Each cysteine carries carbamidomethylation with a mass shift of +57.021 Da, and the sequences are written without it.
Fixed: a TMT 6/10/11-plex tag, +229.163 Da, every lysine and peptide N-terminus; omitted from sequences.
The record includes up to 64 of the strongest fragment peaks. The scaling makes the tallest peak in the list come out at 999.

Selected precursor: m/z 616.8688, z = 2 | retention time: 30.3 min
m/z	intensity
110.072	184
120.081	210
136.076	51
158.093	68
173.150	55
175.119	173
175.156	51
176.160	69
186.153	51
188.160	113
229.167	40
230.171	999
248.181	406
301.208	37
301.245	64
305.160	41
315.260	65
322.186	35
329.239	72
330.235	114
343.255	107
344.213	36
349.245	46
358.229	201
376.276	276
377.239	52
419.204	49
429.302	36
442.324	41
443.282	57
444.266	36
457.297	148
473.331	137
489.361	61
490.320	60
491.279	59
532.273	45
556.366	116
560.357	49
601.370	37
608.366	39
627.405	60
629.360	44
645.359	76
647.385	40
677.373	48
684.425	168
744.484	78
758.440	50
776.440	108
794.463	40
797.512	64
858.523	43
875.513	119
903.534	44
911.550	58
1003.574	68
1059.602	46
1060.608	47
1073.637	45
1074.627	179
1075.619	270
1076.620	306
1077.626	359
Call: QVVAGLNFR (0.99)
Modified residues: only the fixed ones | Formula: C53[13C]4H94N15[15N]O14 | Monoisotopic mass: 1231.7240 Da | Share of listed intensity explained: 41% | Bond coverage: 8 of 8 | From protein: Kininogen-1 (KNG1, P01042)
Ions assigned: tag ion = 230.171, immonium F = 120.081, b1 = 358.229, y1 = 175.119, b5 = 684.425, b2 = 457.297, y8 = 875.513, b3 = 556.366, a1 = 330.235, y7 = 776.440, y1-NH3 = 158.093, b6 = 797.512, b4 = 627.405, b7 = 911.550, y3-NH3 = 419.204, y6 = 677.373, y2-NH3 = 305.160, a2 = 429.302, y2 = 322.186

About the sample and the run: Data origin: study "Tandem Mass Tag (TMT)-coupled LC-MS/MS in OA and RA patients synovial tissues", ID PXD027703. Organism: Homo sapiens. Experimental condition: run type: fraction series; material: synovial tissue; mixed groups: rheumatoid arthritis pools and osteoarthritis pools; extract: high pH reversed-phase peptide fraction. Digestion: trypsin. Spectra were acquired by HCD fragmentation; the instrument was Q Exactive.